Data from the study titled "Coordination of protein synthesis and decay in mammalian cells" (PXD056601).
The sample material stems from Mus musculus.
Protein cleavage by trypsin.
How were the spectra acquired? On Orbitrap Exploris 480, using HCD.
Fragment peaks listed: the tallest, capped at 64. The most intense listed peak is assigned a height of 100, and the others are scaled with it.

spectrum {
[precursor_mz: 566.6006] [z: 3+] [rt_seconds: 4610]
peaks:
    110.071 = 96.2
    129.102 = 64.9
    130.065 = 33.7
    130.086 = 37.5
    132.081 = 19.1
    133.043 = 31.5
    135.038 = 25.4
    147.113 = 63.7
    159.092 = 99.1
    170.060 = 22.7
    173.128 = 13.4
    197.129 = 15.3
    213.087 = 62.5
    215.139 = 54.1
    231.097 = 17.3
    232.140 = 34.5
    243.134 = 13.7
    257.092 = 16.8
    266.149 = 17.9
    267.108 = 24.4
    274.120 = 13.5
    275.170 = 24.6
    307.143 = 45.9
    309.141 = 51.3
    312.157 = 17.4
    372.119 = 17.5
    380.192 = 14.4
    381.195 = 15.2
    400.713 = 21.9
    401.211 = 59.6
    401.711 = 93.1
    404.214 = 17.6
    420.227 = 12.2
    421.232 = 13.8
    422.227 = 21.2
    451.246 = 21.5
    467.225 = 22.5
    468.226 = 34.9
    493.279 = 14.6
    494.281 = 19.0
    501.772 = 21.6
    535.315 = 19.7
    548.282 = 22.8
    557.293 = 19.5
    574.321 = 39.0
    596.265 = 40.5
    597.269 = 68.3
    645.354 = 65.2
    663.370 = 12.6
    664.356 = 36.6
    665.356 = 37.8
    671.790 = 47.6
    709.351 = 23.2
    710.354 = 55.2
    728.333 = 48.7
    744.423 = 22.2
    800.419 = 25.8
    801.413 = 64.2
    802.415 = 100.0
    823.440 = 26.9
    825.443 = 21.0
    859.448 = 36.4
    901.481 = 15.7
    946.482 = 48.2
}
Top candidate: EILGTAQSVGC[Carbamidomethyl]NVDGR with a sodium ion in place of a proton (+21.982 Da); the site is not settled (toss-up); alternatively DYKLLGDEDDQSTAK (long shot)
Fragment ions under the best match: 232.140 (y2), 671.790 (y13++), 728.333 (y14++), 243.134 (b2), 800.419 (b8), 215.139 (a2), 133.043 (immonium C(cam))